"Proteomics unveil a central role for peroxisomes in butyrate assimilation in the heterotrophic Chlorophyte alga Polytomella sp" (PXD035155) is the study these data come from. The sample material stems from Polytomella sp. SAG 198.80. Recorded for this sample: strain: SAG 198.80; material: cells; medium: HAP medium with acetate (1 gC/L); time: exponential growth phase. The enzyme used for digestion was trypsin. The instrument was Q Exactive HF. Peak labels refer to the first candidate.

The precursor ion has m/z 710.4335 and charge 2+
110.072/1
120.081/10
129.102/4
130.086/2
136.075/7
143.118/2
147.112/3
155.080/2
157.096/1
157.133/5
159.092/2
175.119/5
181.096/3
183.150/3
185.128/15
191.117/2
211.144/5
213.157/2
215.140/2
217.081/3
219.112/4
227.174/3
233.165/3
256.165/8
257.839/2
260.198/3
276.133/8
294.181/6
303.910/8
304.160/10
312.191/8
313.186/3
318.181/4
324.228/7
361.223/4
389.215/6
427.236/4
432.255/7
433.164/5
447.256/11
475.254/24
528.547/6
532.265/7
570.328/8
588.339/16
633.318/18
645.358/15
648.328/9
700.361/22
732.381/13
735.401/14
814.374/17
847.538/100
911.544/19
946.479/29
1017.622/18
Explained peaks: 147.112 -> y1 | 260.198 -> y2 | 847.538 -> y7 | 1017.622 -> y9 | 185.128 -> b2 | 256.165 -> b3 | 129.102 -> y1-H2O | 130.086 -> y1-NH3 | 157.133 -> a2 | 276.133 -> int(AFG) | 294.181 -> int(IPT-H2O) | 312.191 -> int(IPT) | 318.181 -> int(FGI) | 389.215 -> int(AFGI) | 475.254 -> int(PTLY) | 588.339 -> int(PTLYI) | 120.081 -> imm(F) | 136.075 -> imm(Y)
First choice: LAAFGIPTLYILK
Probability: 99%
Formula: C71H114N14O16; Theoretical neutral mass: 1418.8537 Da; Bonds covered: 6 of 12; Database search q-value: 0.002; Order taken from the database: L1-A2, G5-I6, P7-I11